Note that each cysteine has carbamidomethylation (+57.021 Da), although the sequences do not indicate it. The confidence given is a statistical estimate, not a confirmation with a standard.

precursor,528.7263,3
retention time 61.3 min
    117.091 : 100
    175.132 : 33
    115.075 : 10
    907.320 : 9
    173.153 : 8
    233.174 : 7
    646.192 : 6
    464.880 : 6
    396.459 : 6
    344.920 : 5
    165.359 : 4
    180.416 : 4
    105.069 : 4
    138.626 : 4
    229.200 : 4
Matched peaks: none
Match: unknown

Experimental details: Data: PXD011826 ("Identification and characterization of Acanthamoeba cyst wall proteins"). The origin of the sample is Acanthamoeba castellanii str. Neff. Conditions of this sample: strain: Neff; material: purified mature cyst walls. Proteolysis was carried out with trypsin.